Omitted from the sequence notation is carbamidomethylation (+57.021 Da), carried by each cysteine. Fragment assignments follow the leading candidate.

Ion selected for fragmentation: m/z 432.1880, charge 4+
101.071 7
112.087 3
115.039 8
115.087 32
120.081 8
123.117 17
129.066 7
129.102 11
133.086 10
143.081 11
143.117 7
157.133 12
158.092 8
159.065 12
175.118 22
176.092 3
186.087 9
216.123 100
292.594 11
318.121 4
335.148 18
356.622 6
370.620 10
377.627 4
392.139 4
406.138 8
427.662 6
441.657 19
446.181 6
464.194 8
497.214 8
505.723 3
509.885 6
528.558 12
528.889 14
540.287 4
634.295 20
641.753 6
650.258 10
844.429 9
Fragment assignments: y1 +R = 175.12, y2 +C = 335.15, y3 +E = 464.19, y5 +GL = 634.30, y7 +PL = 844.43, y10++ +CE[Cation:Ca]Q = 650.26, b2 +AA = 143.08, y1-NH3 = 158.09, y2-NH3 = 318.12, y3-H2O = 446.18, a2 = 115.09, int AGG = 186.09, imm(Q) = 101.07, imm(R-NH3) = 112.09
Proposed peptide: AAGGAVCEQPLGLECR + a calcium ion in place of two protons (+37.947 Da) (site open)
Chance of being right: 40%
Observed mass: 1724.723 Da

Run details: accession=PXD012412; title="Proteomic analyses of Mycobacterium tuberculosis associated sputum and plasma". The study's record names Mycobacterium tuberculosis and Homo sapiens. Recorded for this sample: extract: FASP tryptic digest. Protein digestion was performed with trypsin. Mass spectrometer: Q Exactive. Fragmentation method: HCD.